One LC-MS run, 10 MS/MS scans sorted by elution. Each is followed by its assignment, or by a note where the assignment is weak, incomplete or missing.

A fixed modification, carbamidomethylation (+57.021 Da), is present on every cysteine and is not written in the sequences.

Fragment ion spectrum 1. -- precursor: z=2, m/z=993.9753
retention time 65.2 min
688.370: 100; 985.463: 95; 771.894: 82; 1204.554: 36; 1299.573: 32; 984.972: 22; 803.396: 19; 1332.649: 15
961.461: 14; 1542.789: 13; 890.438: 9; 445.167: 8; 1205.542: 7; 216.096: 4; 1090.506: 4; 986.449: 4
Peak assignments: {"y6": 688.370, "y7": 803.396, "y8": 890.438, "y9": 961.461, "y10": 1090.506, "y11": 1204.554, "y12": 1332.649, "y14": 1542.789, "y14^2": 771.894, "b2": 216.096, "b4": 445.167, "b12": 1299.573, "prec-18^2": 984.972, "prec-17^2": 985.463}
Possible peptides:
- NTNDPIKNEASN[Deamidated]GLQNTR (high)
Modifications: deamidation on N12
Explained intensity: 98%
Protein: Peptidyl-prolyl cis-trans isomerase (ppiA, Q88EC5)
Species: Pseudomonas putida
Neutral mass: 1985.936 Da
Order not shown by the fragments: N1-T2, N3-D4, P5-I6, G13-R18

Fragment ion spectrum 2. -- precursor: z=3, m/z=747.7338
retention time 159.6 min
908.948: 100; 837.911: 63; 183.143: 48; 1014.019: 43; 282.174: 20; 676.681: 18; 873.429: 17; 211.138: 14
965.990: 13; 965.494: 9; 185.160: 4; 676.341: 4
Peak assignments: {"y13^2": 837.911, "y14^2": 873.429, "y15^2": 908.948, "y16^2": 965.494, "y17^2": 1014.019, "y16^2 M+1": 965.990}
Possible peptides:
- IVPIAAPTEEERAQPYLWR as its M+2 isotope (fairly high)
Modifications: none
Explained intensity: 70%
Protein: Polyphosphate kinase-2-related domain-containing protein (PP_1752, Q88M23)
Species: Pseudomonas putida
Neutral mass: 2240.180 Da (M+2 peak)
Order not shown by the fragments: I1-V2, P7-R19

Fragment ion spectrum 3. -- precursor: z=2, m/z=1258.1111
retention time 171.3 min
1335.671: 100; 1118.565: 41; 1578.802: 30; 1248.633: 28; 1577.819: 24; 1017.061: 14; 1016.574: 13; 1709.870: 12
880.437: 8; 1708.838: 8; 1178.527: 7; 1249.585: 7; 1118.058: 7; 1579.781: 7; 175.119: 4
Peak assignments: {"y1": 175.119, "y8": 880.437, "y13": 1335.671, "y16": 1577.819, "y17": 1708.838, "y22^2": 1118.058, "b11": 1178.527, "y22^2 M+1": 1118.565}
Possible peptides:
- YDGLVEQMGGKPTTGVGFAMGIER as its M+2 isotope (fairly high)
Modifications: none
Explained intensity: 64%
Protein: Histidine--tRNA ligase (hisS, Q88PJ6)
Species: Pseudomonas putida
Neutral mass: 2514.208 Da (M+2 peak)
Order not shown by the fragments: Y1-D2, G3-Q7, G9-K11, P12-V16, G17-E23

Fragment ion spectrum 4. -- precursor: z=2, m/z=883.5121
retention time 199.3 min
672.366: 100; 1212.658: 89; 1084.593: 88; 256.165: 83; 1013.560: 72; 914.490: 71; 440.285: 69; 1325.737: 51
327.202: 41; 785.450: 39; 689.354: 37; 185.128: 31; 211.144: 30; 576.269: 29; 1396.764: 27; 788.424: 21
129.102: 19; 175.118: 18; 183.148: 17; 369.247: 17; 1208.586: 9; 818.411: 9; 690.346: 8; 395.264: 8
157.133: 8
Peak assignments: {"y1": 175.118, "y6": 672.366, "y7": 785.450, "y8": 914.490, "y9": 1013.560, "y10": 1084.593, "y11": 1212.658, "y12": 1325.737, "y13": 1396.764, "b2": 185.128, "b3": 256.165, "b4": 369.247, "b5": 440.285, "a2": 157.133, "LP-28 internal": 183.148, "LP internal": 211.144, "AALA internal": 327.202}
Possible peptides:
- LAALALQAVELPEGTLR as its M+1 isotope (high)
Modifications: none
Explained intensity: 86%
Protein: Hydrogenobyrinate a,c-diamide synthase (cobB, A5W7R0)
Species: Pseudomonas putida
Neutral mass: 1765.010 Da (M+1 peak)
Order not shown by the fragments: L1-A2, P12-L16

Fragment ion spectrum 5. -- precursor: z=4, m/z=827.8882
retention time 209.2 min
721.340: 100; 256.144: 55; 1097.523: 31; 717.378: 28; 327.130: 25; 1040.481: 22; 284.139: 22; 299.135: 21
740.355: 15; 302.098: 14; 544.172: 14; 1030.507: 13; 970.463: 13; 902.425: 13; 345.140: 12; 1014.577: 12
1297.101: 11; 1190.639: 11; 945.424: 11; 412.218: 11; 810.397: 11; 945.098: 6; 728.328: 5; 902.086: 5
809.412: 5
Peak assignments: {"y6": 740.355, "y8": 1040.481, "y21^2": 1297.101, "b4": 345.140, "b4-18": 327.130}
Possible peptides:
- ESGAIEQDADVIMFVYRDEVYHPETEHK as its M+1 isotope (low)
Neutral mass: 3307.524 Da (M+1 peak)

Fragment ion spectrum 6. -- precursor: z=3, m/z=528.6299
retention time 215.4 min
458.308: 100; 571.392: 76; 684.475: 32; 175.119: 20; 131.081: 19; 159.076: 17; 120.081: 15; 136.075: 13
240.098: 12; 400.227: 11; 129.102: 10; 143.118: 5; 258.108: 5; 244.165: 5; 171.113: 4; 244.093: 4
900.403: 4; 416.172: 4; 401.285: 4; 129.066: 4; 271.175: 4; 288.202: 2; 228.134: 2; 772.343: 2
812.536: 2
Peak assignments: {"y1": 175.119, "y2": 288.202, "y3": 401.285, "y4": 458.308, "y5": 571.392, "y6": 684.475, "y7": 812.536, "b2": 159.076, "b4": 416.172, "b7": 772.343, "b8": 900.403, "y2-17": 271.175, "a2": 131.081, "LG-28 internal": 143.118, "LG internal": 171.113, "LN internal": 228.134, "NE internal": 244.093, "QQ[Deamidated] internal": 258.108}
Possible peptides:
- SAQQ[Deamidated]LNEQLLGLLR (low)
- SAQ[Deamidated]QLNEQLLGLLR (low)
- SAQQLN[Deamidated]EQLLGLLR (very low)
Too few site-determining ions to place the modification firmly.
Protein: Large ribosomal subunit protein uL29 (rpmC, Q88QM7)
Species: Pseudomonas putida
Neutral mass: 1582.868 Da

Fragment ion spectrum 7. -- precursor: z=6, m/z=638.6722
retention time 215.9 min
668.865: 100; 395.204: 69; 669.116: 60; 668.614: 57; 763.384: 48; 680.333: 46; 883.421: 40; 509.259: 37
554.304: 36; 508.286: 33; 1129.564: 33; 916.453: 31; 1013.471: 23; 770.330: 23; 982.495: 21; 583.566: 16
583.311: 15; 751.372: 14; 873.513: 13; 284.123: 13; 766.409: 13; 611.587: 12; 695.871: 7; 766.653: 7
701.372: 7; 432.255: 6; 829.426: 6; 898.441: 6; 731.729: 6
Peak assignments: {"y3": 395.204, "y4": 508.286, "y6": 680.333, "y7": 751.372, "y8": 898.441, "y9": 1013.471, "b11^2": 554.304}
Possible peptides:
- AWPGVGNIGVRPTVAGDGRPHLEIHLLDFAGDLYGR as its M+1 isotope (low)
Neutral mass: 3825.990 Da (M+1 peak)

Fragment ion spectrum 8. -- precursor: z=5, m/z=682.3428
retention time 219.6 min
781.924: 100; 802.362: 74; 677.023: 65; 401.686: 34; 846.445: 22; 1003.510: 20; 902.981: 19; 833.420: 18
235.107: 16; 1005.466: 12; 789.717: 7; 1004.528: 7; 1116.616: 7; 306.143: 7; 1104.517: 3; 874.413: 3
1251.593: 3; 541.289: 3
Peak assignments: {"y7": 802.362, "y7^2": 401.686, "b8": 833.420, "b10": 1003.510, "b11": 1116.616}
Possible peptides:
- GLHPADELVALPADFTVESEQALTVPGCQGQR as its M+2 isotope (low)
Neutral mass: 3406.678 Da (M+2 peak)

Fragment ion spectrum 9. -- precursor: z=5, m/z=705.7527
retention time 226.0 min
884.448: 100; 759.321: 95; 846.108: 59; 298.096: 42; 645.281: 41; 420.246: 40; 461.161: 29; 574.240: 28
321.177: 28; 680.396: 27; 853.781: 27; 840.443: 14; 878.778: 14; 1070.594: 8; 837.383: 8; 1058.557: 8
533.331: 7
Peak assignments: {"y3": 321.177, "y4": 420.246, "y5": 533.331, "y6": 680.396, "y19^2": 1058.557, "y23^3": 846.108, "y24^3": 884.448, "b2": 298.096, "b3": 461.161, "b4": 574.240, "b5": 645.281, "b6": 759.321}
Possible peptides:
- CHYLANIDGSEFHELSANLRAETTLFIVSSK as its M+2 isotope (fairly high)
Modifications: only the fixed ones
Explained intensity: 88%
Neutral mass: 3523.727 Da (M+2 peak)
Order not shown by the fragments: C1-H2, G9-F12, H13-L25, S29-K31

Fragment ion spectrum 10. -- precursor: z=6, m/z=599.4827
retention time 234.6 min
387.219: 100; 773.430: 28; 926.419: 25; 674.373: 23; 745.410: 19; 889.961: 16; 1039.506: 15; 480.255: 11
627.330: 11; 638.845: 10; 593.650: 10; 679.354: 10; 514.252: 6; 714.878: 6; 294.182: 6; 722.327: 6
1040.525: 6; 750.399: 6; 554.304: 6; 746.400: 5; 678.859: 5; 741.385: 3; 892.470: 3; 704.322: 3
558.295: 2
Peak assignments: {"y2": 294.182, "y6": 773.430, "y6^2": 387.219, "b6": 722.327, "b8": 926.419, "b9": 1039.506, "b16^2": 889.961, "b6-18": 704.322, "PRPE internal": 480.255, "PTVTD internal": 514.252, "PTVTDI internal": 627.330}
Possible peptides:
- KFTDETFGLPTVTDILQELDKPGRDPRPEFK as its M+2 isotope (low)
Neutral mass: 3590.853 Da (M+2 peak)

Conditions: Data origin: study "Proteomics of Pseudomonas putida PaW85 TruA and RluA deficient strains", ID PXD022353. Sample source (organism): Pseudomonas putida KT2440. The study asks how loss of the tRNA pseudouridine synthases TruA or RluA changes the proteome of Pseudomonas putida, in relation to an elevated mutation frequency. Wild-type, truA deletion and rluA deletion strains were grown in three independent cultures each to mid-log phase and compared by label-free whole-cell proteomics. Sample conditions: strain: PaW85 (KT2440 isogenic); material: whole cells; genotype: rluA deletion; medium: M9 glucose + casamino acids; time: mid-log phase. Peptides were generated by digestion with trypsin. MS used: LTQ Orbitrap XL.